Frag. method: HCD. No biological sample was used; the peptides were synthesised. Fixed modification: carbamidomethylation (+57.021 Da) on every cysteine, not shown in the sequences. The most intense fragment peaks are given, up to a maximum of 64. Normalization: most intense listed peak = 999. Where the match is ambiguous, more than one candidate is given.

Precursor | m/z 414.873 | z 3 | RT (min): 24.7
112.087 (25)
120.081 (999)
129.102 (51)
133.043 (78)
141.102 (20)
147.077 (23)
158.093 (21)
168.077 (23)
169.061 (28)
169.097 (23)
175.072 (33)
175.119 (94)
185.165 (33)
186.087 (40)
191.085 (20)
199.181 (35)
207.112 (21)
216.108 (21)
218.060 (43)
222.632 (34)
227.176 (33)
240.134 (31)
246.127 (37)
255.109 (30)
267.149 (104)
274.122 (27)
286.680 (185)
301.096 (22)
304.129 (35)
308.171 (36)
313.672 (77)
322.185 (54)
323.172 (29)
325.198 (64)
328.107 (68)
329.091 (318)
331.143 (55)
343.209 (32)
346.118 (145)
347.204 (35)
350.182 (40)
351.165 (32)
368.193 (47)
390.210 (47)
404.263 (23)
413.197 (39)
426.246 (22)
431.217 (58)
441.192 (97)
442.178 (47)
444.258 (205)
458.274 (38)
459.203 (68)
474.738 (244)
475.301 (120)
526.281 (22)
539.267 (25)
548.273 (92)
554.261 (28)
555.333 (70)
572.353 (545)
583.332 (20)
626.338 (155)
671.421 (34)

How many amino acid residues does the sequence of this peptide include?
Number of residues: 11.

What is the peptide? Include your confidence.
FFSSMPRGSAR
Reliability: 99%
Competing matches: none close

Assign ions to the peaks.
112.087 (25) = immonium R-NH3
120.081 (999) = immonium F
129.102 (51) = unassigned
133.043 (78) = unassigned
141.102 (20) = unassigned
147.077 (23) = unassigned
158.093 (21) = y1-NH3+
168.077 (23) = unassigned
169.061 (28) = unassigned
169.097 (23) = unassigned
175.072 (33) = unassigned
175.119 (94) = y1+
185.165 (33) = unassigned
186.087 (40) = unassigned
191.085 (20) = unassigned
199.181 (35) = unassigned
207.112 (21) = unassigned
216.108 (21) = unassigned
218.060 (43) = unassigned
222.632 (34) = unassigned
227.176 (33) = unassigned
240.134 (31) = unassigned
246.127 (37) = unassigned
255.109 (30) = unassigned
267.149 (104) = a2+
274.122 (27) = unassigned
286.680 (185) = unassigned
301.096 (22) = unassigned
304.129 (35) = unassigned
308.171 (36) = unassigned
313.672 (77) = y6-NH3++
322.185 (54) = y6++
323.172 (29) = unassigned
325.198 (64) = unassigned
328.107 (68) = unassigned
329.091 (318) = unassigned
331.143 (55) = unassigned
343.209 (32) = unassigned
346.118 (145) = unassigned
347.204 (35) = unassigned
350.182 (40) = unassigned
351.165 (32) = unassigned
368.193 (47) = unassigned
390.210 (47) = y4+
404.263 (23) = unassigned
413.197 (39) = unassigned
426.246 (22) = unassigned
431.217 (58) = unassigned
441.192 (97) = unassigned
442.178 (47) = unassigned
444.258 (205) = unassigned
458.274 (38) = unassigned
459.203 (68) = unassigned
474.738 (244) = y9++
475.301 (120) = unassigned
526.281 (22) = unassigned
539.267 (25) = y10-H2O++
548.273 (92) = y10++
554.261 (28) = unassigned
555.333 (70) = unassigned
572.353 (545) = unassigned
583.332 (20) = unassigned
626.338 (155) = y6-NH3+
671.421 (34) = unassigned
Probably mixed in: QGCLLVPARTK/3 at m/z 414.90, with b2+ = 186.087; b3+ = 346.118; y3+ = 404.263; b4+ = 459.203; y4+ = 475.301; y5+ = 572.353; y6+ = 671.421